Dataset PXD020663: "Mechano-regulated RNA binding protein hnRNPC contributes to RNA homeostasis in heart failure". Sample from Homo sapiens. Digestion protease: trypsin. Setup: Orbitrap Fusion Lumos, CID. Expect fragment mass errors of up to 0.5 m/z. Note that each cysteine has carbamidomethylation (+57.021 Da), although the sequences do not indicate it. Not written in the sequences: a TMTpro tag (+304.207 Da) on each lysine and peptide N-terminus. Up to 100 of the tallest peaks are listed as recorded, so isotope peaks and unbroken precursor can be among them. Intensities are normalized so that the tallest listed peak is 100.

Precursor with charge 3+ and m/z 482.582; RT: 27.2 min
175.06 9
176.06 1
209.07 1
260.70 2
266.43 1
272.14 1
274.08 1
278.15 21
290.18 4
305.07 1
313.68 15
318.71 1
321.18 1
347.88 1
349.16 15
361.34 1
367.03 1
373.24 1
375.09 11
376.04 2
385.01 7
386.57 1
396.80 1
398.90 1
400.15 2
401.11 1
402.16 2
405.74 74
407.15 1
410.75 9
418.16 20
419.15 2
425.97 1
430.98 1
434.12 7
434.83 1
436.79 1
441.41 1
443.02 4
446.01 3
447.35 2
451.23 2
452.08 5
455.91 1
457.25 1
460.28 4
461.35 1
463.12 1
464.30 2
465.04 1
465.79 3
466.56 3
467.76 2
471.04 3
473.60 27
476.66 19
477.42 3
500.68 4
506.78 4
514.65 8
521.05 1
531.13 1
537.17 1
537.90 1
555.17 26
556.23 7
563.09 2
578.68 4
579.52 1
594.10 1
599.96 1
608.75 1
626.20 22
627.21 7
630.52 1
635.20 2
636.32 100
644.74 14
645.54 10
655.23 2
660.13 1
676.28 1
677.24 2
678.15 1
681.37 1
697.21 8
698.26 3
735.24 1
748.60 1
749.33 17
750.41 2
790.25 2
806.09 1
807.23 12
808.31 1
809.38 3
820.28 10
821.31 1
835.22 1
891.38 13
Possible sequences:
  ESDLAAHQDR - 99%
Chemical formula: C53[13C]7H97N17[15N]2O22; Intensity explained: 70%; Measured neutral mass: 1444.724 Da; Peptide ends: one end was not made by the enzyme; Order taken from the database: S2-D3
Fragment matches:
y1 175.06
y4++ 278.15
y2 290.18
y5++ 313.68
y6++ 349.16
b4++ 375.09
y7++ 405.74
b5++ 410.75
y3 418.16
y3 iso1 419.15
b1 434.12
precursor-H2O+++ 476.66
y9++ 506.78
b7++ 514.65
y4 555.17
y4 iso1 556.23
b8++ 578.68
y5 626.20
b9++ or b3 636.32
y6 697.21
y6 iso1 698.26
b4 749.33
b4 iso1 750.41
b5 820.28
b5 iso1 821.31
b6 891.38